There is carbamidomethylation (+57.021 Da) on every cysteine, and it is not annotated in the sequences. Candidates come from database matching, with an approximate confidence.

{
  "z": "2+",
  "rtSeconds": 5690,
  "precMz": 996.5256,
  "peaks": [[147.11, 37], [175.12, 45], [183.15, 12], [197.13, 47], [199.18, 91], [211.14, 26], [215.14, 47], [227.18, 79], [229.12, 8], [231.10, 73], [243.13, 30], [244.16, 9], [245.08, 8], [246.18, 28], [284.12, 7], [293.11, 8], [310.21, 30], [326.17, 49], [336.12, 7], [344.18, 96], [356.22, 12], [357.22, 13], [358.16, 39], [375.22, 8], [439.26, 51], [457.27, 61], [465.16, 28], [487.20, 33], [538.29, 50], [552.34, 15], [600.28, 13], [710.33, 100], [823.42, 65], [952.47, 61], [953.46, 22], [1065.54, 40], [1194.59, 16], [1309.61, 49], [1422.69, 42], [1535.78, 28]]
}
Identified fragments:
147.11	y1 +K
246.18	y2 +V
375.22	y3 +E
538.29	y4 +Y
710.33	y6 +GD
823.42	y7 +I
952.47	y8 +E
1065.54	y9 +L
1194.59	y10 +E
1309.61	y11 +D
1422.69	y12 +L
1535.78	y13 +L
227.18	b2 +IL
457.27	b4 +TE
357.22	y3-H2O
310.21	b3-H2O
439.26	b4-H2O
552.34	b5-H2O
199.18	a2
197.13	int(LT-H2O)
215.14	int(LT)
229.12	int(LD)
231.10	int(TE)
243.13	int(EL)
245.08	int(DE)
293.11	int(YE)
326.17	int(LTE-H2O)
336.12	int(GDY)
344.18	int(LTE)
356.22	int(ELL)
358.16	int(LDE)
465.16	int(GDYE)
487.20	int(DELE)
Best match: ILTELLDELEIGDYEVK [0.99]
Molecular formula: C90H146N18O32 | Monoisotopic mass: 1991.0351 Da | Mass error: +0.8 ppm | Intensity explained: 91% | Cleavages seen: 13 of 16 | Neutral mass: 1991.037 Da

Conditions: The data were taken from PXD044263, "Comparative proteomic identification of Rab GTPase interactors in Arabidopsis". The sample analysed here came from Arabidopsis thaliana. Experimental condition: strain: Col-0; material: roots; treatment: naphthyl acetic acid; dose: 5 µM; time: 3 days after treatment (17 days growth); medium: 0.3x Murashige and Skoog, 1% sucrose, liquid; extract: anti-GFP co-immunoprecipitation of crosslinked microsomes. The proteins had been digested by trypsin. Analysis was carried out on Q Exactive.